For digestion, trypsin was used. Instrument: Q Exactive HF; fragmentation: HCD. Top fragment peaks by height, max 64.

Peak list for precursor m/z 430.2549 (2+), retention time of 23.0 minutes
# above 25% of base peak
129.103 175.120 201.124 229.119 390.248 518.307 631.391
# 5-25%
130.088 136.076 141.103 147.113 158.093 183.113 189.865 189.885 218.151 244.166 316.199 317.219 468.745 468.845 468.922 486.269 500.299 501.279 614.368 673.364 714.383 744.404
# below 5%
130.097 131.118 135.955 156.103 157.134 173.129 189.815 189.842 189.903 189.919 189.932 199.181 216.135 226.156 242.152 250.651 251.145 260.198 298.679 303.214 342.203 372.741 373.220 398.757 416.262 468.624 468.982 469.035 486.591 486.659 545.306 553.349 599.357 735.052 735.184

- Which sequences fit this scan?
  DLLQSKR [99%]

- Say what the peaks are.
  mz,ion
158.09,y1-NH3
175.12,y1
201.12,a2
216.14,int(SK)
229.12,b2
242.15,int(LQ)
250.65,y4-H2O++
251.15,y4-NH3++
303.21,y2
316.20,y5++
342.20,b3
372.74,y6++
373.22,y3-NH3
390.25,y3
500.30,y4-H2O
501.28,y4-NH3
518.31,y4
614.37,y5-NH3
631.39,y5

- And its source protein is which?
  Acetyl-CoA carboxylase 1 (ACACA, Q13085), residues 1581 to 1587.